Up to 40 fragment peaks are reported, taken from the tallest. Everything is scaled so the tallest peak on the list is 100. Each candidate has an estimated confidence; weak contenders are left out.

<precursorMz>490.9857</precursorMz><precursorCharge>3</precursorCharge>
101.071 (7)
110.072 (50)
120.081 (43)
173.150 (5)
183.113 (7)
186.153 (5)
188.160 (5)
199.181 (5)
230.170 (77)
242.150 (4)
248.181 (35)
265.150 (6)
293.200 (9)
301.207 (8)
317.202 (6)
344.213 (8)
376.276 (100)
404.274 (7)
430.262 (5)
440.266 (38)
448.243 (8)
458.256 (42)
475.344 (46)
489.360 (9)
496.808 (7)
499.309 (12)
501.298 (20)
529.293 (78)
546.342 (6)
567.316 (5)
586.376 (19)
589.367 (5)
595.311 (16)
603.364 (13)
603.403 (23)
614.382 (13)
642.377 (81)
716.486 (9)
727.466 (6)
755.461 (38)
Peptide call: [TMT6plex]-NNALLLQVK[TMT6plex], 0.99
Chemical formula: C61[13C]8H121N15[15N]2O17
Calculated mass: 1469.9335 Da
Precursor mass error: +1.2 ppm
Explained intensity: 65%
Source protein: Titin (Ttn, A2ASS6)
Residues: 9190-9198
Stretches of unproven order: none
Labelled peaks:
m/z 101.071: Imm-Q
m/z 230.170: cleaved tag
m/z 242.150: int LQ
m/z 344.213: b(1)
m/z 376.276: y(1)
m/z 430.262: a(2)
m/z 458.256: b(2)
m/z 475.344: y(2)
m/z 501.298: a(3)
m/z 529.293: b(3)
m/z 586.376: y(3)-NH3
m/z 603.403: y(3)
m/z 614.382: a(4)
m/z 642.377: b(4)
m/z 716.486: y(4)
m/z 727.466: a(5)
m/z 755.461: b(5)

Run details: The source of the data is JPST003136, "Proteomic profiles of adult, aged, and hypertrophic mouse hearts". Sample species: Mus musculus. Protease: trypsin. Spectra were recorded on Q Exactive using HCD fragmentation.